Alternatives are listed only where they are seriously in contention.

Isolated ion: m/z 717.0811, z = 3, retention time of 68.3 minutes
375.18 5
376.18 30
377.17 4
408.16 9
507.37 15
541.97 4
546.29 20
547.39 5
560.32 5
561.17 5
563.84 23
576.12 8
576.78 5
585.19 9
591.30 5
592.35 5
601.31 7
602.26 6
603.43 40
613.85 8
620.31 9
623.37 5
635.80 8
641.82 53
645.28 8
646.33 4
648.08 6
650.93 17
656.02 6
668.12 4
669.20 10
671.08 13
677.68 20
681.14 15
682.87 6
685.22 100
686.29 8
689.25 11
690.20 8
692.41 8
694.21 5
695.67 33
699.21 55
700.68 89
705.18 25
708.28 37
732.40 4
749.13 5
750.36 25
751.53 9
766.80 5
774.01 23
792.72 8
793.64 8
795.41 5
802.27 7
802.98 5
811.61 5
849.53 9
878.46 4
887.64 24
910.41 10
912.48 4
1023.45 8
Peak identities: 376.18 y1 | 377.17 y1 13C | 546.29 y2 | 547.39 y2 13C | 576.12 y8^2 | 603.43 y3 | 641.82 b10-H2O^2 | 650.93 b10^2 | 700.68 b11^2 | 732.40 y4-H2O | 750.36 y4 | 751.53 y4 13C | 774.01 b12^2 | 849.53 y5 | 887.64 b14^2 or y14-H2O^2 | 912.48 b6
Peptide matches:
1. (+229.16)-QQEPVTSTSLVFGK(+42.01)K(+229.16) [0.99]
Mods: a TMT 6/10/11-plex tag on the N-terminus, acetylation on K14 and a TMT 6/10/11-plex tag on K15
Chemical formula: C91[13C]8H163N21[15N]2O29
Mass error: +0.9 ppm
Explained intensity: 38%
Cleavages seen: 7 of 14
Protein's organism: Homo sapiens
Observed mass: 2148.221 Da
Order taken from the database: Q1-T6, T8-L10

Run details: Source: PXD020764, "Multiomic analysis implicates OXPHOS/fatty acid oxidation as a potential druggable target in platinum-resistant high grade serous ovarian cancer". The sample material stems from Homo sapiens. The sample: material: cells; health: high grade serous ovarian cancer; extract: acetyl-lysine peptide enrichment (acetylome); multiplexed conditions: cell line pairs (platinum-sensitive and resistant), carboplatin 8 h, 24 h or vehicle, plus bridge channel. Cleaved with trypsin. Mass spectrometer Orbitrap Fusion, fragmentation CID. Expect fragment mass errors of up to 0.5 m/z.